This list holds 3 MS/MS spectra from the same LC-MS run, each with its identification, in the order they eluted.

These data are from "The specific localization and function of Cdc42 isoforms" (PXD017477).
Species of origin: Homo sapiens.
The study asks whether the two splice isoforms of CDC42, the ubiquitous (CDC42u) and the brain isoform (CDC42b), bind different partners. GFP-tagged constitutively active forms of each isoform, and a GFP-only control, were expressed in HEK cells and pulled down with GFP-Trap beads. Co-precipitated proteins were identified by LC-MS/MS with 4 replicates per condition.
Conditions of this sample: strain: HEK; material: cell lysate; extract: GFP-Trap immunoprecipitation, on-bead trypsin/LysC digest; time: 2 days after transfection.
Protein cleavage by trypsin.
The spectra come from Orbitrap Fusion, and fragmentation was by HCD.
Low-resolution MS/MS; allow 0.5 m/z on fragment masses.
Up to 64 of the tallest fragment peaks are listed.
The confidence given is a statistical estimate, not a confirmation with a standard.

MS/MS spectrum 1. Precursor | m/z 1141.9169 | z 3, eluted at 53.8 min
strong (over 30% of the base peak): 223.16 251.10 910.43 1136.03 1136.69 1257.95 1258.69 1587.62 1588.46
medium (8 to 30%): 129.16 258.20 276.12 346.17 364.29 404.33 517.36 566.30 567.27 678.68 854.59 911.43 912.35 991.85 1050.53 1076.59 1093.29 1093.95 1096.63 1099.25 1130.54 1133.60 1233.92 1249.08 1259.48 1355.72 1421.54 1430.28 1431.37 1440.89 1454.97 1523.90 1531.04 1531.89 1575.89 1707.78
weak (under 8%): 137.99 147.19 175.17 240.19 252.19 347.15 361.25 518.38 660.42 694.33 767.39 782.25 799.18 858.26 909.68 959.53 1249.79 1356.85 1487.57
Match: HLLSDQTDPFNRSPLTMDQIRPNTELKEK
Probability: 0.99
Error: +1.1 ppm; Bond coverage: 13 of 28; Species: Homo sapiens; Neutral mass: 3422.729 Da; Order not fixed by the main ion series: H1-L2, T7-D8, P9-D18, I20-R21, P22-E25
Marked peaks:
* 129.16 = y1-H2O
* 147.19 = y1
* 223.16 = a2
* 251.10 = b2
* 258.20 = y2-H2O
* 276.12 = y2
* 346.17 = b3-H2O
* 364.29 = b3
* 404.33 = y3
* 517.36 = y4
* 518.38 = y4 iso1
* 566.30 = b5
* 678.68 = y11 2+
* 694.33 = b6
* 767.39 = a7
* 910.43 = b8
* 911.43 = b8 iso1
* 1050.53 = b27 3+
* 1093.29 = b28 3+
* 1096.63 = y9-H2O or y28 3+
* 1099.25 = b19 2+
* 1233.92 = b21 2+
* 1257.95 = y21 2+
* 1355.72 = y11
* 1356.85 = y11 iso1
* 1487.57 = y25 2+
* 1531.04 = y26 2+
* 1587.62 = y27 2+

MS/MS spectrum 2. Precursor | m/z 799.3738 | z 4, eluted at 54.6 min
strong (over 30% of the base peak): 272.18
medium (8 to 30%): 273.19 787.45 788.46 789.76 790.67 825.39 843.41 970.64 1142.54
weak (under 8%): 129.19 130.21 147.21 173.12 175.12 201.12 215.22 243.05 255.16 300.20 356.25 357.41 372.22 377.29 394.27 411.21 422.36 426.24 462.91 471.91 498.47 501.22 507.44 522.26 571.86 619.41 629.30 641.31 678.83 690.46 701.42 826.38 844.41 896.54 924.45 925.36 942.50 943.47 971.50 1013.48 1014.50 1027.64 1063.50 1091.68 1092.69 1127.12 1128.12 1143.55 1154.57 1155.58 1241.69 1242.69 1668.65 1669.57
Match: AYHEQLTVAEITNACFEPANQM[+15.9949]VKCDPR
Probability: 0.90
Species: Homo sapiens; Neutral mass: 3193.466 Da
Marked peaks:
* 175.12 = y1
* 255.16 = y2-NH3
* 272.18 = y2
* 372.22 = b3
* 422.36 = b7 2+
* 471.91 = b8 2+
* 501.22 = b4
* 507.44 = b9 2+
* 571.86 = b10 2+
* 629.30 = b5
* 678.83 = b12 2+
* 825.39 = b7-H2O
* 843.41 = b7
* 844.41 = b7 iso1
* 896.54 = b16 2+
* 924.45 = b8-H2O
* 942.50 = b8
* 943.47 = b8 iso1
* 970.64 = y17 2+
* 1013.48 = b9
* 1014.50 = b9 iso1
* 1091.68 = y19 2+
* 1127.12 = y20 2+
* 1142.54 = b10
* 1143.55 = b10 iso1

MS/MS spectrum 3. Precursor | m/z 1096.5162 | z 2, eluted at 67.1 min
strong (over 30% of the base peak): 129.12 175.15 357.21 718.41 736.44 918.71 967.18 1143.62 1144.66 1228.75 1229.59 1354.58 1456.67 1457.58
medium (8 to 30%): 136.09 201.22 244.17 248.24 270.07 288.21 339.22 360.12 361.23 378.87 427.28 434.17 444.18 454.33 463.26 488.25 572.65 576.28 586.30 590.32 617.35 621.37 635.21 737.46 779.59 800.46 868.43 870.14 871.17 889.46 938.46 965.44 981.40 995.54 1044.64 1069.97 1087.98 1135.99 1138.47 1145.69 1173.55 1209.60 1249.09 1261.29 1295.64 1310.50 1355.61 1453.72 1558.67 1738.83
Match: KEETFTPMPSPYYMELTK
Probability: 0.90
Competing matches: DSGPPPSTVSEAEFEDIMKR (0.05)
Error: -1.8 ppm; Bond coverage: 7 of 17; Species: Homo sapiens; Neutral mass: 2191.018 Da; Order not fixed by the main ion series: K1-T4, P7-M8, P9-S10, P11-Y13, M14-L16, T17-K18
Marked peaks for the first candidate:
* 129.12 = y1-H2O
* 136.09 = Y immonium
* 248.24 = y2
* 488.25 = b4
* 617.35 = b5-H2O
* 621.37 = y5
* 635.21 = b5
* 718.41 = b6-H2O
* 736.44 = b6
* 737.46 = b6 iso1
* 779.59 = y13 2+
* 1044.64 = y8
* 1228.75 = y10
* 1229.59 = y10 iso1
* 1456.67 = y12
* 1457.58 = y12 iso1